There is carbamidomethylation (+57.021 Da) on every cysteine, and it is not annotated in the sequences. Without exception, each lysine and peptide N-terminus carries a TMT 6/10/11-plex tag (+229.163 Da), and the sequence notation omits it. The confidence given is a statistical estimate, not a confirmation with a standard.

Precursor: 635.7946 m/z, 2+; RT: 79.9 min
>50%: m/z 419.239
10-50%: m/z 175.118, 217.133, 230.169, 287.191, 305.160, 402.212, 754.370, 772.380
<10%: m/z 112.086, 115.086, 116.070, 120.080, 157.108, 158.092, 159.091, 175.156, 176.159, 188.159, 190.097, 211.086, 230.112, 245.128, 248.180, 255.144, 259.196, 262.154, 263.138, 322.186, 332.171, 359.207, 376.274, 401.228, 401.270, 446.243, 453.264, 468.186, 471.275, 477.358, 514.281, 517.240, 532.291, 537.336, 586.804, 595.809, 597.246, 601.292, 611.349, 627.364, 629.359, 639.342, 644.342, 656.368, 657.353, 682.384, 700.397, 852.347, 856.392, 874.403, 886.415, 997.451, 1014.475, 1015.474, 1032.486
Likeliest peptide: GPS(ph)WDPFR 99%
Modifications: phosphorylation on S3 | Mass error: +0.0 ppm | Cleavages seen: 4 of 7 | Source protein: Heat shock protein beta-1 (HSPB1, P04792) | Protein's organism: Homo sapiens | Precursor neutral mass: 1269.575 Da | Residues the ladder does not order: P2-D5
Marked peaks:
112.09	immonium R-NH3
120.08	immonium F
157.11	y1-H2O
158.09	y1-NH3
159.09	immonium W
175.12	y1
217.13	int(PF-CO)
230.17	intact tag
245.13	int(PF)
259.20	a1
287.19	b1
305.16	y2-NH3
322.19	y2
401.23	y3-H2O
402.21	y3-NH3
419.24	y3
453.26	b3-H3PO4
517.24	y4-NH3
586.80	precursor-H3PO4++
639.34	b4-H3PO4
754.37	b5-H3PO4
852.35	b5
886.42	y7-H3PO4

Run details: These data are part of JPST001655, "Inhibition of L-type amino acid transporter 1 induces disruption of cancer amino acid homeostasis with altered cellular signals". Organism of origin: Homo sapiens. Phosphoproteomics of three human biliary tract cancer cell lines treated briefly with the LAT1 inhibitor JPH203 versus untreated controls. Cells were treated for 15 or 30 minutes to find immediate phosphorylation signaling changes. The sample: material: biliary tract cancer cells; strain: KKU-100; time: 30 min; extract: Fe(III)-IMAC phosphopeptide enrichment. The digesting enzyme was trypsin. Analysis was carried out on Q Exactive.